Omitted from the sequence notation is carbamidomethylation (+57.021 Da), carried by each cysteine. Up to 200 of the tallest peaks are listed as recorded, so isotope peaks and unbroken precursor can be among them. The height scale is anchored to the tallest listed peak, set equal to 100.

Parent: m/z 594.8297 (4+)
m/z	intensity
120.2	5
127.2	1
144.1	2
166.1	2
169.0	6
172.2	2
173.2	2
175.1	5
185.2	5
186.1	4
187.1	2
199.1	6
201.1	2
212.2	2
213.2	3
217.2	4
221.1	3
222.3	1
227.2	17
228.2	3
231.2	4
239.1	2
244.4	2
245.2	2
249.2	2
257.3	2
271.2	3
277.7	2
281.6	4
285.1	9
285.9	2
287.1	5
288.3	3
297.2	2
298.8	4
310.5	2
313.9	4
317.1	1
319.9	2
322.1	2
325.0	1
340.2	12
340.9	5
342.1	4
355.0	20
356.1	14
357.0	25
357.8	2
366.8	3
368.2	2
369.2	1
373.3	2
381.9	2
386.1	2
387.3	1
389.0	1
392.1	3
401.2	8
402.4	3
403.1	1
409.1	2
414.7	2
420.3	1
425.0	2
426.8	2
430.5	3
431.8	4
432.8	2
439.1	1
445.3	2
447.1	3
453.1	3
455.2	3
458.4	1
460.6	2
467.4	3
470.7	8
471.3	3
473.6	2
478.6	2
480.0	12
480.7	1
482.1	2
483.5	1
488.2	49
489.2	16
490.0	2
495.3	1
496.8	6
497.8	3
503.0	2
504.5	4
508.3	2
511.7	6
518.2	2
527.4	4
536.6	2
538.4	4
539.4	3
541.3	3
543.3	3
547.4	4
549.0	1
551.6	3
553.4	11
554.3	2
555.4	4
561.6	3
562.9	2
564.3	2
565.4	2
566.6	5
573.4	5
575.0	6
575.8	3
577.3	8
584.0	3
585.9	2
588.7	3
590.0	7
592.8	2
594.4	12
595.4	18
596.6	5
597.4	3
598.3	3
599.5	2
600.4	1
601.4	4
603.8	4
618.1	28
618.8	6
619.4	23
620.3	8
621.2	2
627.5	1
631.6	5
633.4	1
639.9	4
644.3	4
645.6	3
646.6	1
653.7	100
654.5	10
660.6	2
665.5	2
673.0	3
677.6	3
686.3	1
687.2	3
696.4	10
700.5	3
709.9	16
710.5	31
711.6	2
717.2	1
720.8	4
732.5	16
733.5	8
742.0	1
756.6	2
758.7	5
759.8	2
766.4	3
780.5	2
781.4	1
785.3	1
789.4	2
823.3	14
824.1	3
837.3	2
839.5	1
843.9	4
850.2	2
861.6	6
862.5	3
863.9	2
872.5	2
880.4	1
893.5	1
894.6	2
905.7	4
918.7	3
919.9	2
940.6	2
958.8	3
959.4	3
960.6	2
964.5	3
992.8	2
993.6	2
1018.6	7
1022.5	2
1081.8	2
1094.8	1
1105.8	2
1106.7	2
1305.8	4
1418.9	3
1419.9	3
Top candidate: LVEIHREDIEALPELMSLLR
ID confidence: confident, 99%
Runners-up: none found
Modifications: none
Monoisotopic mass: 2375.2883 Da
Matched intensity: 35%
Cleavages seen: 12 of 19
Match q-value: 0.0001
Order not shown by the fragments: L1-V2, E3-I4, H5-I9
Peak annotations:
653.7 b11²⁺
488.2 y4
618.1 b10²⁺
619.4 y5
709.9 b12²⁺
489.2 y4 iso1
732.5 y6
823.3 b14²⁺
480.0 y8²⁺
553.4 b9²⁺
620.3 y5 iso1
401.2 y3
733.5 y6 iso1
861.6 y7
185.2 a2
175.1 y1
1305.8 b11
1419.9 b12 iso1
1418.9 b12
862.5 y7 iso1
213.2 b2
455.2 b4

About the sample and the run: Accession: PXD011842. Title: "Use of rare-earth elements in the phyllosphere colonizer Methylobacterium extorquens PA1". Origin (species): Methylorubrum extorquens PA1. Proteolysis: trypsin. Instrument and fragmentation method: Orbitrap Fusion, HCD. Fragments were measured at unit resolution, so match them within 0.5 m/z.